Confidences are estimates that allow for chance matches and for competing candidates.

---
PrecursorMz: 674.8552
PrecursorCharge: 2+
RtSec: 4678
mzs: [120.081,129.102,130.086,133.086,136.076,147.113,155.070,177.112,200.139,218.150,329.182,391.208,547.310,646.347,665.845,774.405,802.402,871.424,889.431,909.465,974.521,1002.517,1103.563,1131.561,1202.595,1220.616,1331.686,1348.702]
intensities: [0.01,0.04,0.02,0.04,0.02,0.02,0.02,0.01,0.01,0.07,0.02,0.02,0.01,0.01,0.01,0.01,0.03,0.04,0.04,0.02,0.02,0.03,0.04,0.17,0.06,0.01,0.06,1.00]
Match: RSFPWQSLEAK
P(correct): 99%
Other candidates: none found
Modified residues: none
Chemical formula: C62H93N17O17
Theoretical neutral mass: 1347.6935 Da
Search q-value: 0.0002
Measured neutral mass: 1347.696 Da
Order taken from the database: R1-F3, P4-Q6
Peak assignments: 1348.702 (prec); 1131.561 (b9); 218.150 (y2); 1202.595 (b10); 871.424 (b7-H2O); 889.431 (b7); 1103.563 (a9); 129.102 (y1-H2O); 802.402 (b6); 1002.517 (b8); 974.521 (a8); 391.208 (b3); 147.113 (y1); 130.086 (y1-NH3); 329.182 (y3-H2O); 665.845 (prec-H2O++); 547.310 (y5); 120.081 (Imm-F); 200.139 (y2-H2O); 774.405 (a6)

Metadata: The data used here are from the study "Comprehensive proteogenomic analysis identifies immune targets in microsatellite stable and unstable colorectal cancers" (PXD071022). organism=Homo sapiens. The sample: material: primary tumor tissue (colon); clinical group: colorectal adenocarcinoma; extract: HLA class I peptides (W6/32 immunoprecipitation). Which protease was used? None; the peptides were measured undigested. Instrument = Orbitrap Ascend.